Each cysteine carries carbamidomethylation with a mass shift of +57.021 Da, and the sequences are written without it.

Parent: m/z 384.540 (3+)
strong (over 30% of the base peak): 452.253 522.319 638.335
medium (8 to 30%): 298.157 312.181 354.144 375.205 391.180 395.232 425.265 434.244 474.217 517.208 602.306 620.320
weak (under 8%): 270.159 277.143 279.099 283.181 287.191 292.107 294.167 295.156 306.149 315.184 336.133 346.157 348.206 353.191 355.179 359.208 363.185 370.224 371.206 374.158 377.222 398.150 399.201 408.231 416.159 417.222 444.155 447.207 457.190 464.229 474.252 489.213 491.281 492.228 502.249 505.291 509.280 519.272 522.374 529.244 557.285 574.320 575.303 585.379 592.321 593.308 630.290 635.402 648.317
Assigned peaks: 312.181 [y2]; 425.265 [y3]; 522.319 [y4]; 635.402 [y5]; 354.144 [b3]; 517.208 [b4]; 630.290 [b5]; 294.167 [y2-H2O]; 295.156 [y2-NH3]; 505.291 [y4-NH3]; 336.133 [b3-H2O]; 489.213 [a4]; 348.206 [PIH internal]; 416.159 [HDY internal]; 529.244 [HDYL internal]
Sequences that fit:
- THDYLPIHR (prob. 0.98)
Modified residues: none
Monoisotopic mass: 1150.5883 Da
Bond coverage: 5 of 8
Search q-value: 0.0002

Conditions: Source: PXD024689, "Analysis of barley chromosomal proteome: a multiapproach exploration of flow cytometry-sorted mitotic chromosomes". Organism: Hordeum vulgare. The sample: strain: Morex. Digestion of the proteins employed trypsin. Data were collected on maXis.